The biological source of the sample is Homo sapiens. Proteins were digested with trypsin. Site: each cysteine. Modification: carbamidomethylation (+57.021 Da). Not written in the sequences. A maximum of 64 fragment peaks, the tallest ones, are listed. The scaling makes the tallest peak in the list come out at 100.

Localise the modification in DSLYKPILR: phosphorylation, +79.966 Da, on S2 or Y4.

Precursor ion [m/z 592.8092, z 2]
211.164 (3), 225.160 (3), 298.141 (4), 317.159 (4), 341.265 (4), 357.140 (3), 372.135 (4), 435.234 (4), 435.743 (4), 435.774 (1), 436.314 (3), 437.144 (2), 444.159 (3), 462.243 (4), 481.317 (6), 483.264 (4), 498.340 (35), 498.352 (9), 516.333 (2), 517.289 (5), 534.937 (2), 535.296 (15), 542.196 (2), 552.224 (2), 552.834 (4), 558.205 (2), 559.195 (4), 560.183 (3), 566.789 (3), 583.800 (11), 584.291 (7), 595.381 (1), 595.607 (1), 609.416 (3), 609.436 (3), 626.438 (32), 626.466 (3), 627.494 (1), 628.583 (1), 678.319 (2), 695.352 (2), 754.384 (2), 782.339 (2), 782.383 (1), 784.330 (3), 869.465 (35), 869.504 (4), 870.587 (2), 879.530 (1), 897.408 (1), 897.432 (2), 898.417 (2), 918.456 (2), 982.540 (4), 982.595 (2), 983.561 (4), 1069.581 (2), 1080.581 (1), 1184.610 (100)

Agreement with y6++ at 435.234, y6 at 869.465 and y7 at 982.540 is found for Y4 but not for S2. The site of modification is Y4; the peptide is DSLY(+79.97)KPILR.

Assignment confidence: 0.99
What each peak is: [(298.141, "b3-H2O"), (372.135, "internal Y(+79.97)K"), (435.234, "y6++"), (481.317, "y4-NH3"), (483.264, "y7-NH3++"), (498.340, "y4"), (535.296, "y8++"), (583.800, "parent-H2O++"), (584.291, "parent-NH3++"), (609.416, "y5-NH3"), (626.438, "y5"), (784.330, "b6"), (869.465, "y6"), (897.408, "b7"), (982.540, "y7"), (1069.581, "y8"), (1184.610, "parent")]